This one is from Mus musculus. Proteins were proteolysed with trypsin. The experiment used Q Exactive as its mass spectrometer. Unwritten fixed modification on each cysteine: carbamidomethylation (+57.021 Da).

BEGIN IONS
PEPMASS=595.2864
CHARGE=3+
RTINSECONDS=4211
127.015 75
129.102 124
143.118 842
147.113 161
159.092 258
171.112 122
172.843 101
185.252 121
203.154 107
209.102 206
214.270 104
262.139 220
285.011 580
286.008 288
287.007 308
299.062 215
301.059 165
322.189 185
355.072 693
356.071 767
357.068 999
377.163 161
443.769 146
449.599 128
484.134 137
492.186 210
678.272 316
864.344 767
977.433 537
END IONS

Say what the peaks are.
147.113 y1+ +K
262.139 y2+ +D
377.163 y3+ +D
492.186 y4+ +D
678.272 y5+ +W
864.344 y6+ +W
977.433 y7+ +I
171.112 b2+ +GL
129.102 y1-H2O+
143.118 a2+
322.189 int. LAH
159.092 imm(W)

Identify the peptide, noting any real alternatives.
  GLEWLAHIWWDDDK	confident

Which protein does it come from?
Immunoglobulin heavy variable 8-8 (Ighv8-8, A0A0A6YXQ0), residues 65 to 78; it is shared, with other genes numbering 1.